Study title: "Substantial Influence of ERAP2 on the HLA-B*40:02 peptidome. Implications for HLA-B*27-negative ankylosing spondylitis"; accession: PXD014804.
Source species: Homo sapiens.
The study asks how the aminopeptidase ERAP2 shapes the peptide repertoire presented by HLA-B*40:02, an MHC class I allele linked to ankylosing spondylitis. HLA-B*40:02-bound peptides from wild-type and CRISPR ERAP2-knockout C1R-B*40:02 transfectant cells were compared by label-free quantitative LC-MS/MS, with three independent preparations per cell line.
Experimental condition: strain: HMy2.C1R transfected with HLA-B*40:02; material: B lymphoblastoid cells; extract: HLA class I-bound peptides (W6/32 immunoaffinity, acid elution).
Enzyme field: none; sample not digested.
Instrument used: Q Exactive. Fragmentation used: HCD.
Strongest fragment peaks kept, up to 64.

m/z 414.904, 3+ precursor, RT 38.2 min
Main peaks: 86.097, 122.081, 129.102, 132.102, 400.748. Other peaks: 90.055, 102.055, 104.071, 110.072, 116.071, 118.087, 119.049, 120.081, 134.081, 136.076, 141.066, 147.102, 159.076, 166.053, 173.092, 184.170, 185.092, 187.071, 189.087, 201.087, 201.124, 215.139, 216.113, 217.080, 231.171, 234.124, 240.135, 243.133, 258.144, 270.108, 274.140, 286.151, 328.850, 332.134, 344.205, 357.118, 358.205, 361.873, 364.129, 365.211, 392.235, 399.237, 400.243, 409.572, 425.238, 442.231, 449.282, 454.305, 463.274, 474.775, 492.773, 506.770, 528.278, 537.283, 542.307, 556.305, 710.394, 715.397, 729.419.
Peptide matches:
1. GELRKQHYVL - 90%
PTMs: none
Molecular formula: C56H91N17O15
Bond coverage: 4 of 9
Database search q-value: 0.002
Source protein: Huntingtin-interacting protein 1-related protein (HIP1R, O75146)
Residues: 1002-1011
Protein's organism: Homo sapiens
Measured neutral mass: 1241.690 Da
Annotated peaks: 86.10 [immonium L/I]; 102.06 [immonium E]; 110.07 [immonium H]; 132.10 [y1]; 136.08 [immonium Y]; 159.08 [a2]; 187.07 [b2]; 231.17 [y2]; 399.24 [int(ELR)]; 425.24 [b7^2]; 506.77 [b8^2]; 556.31 [b9^2]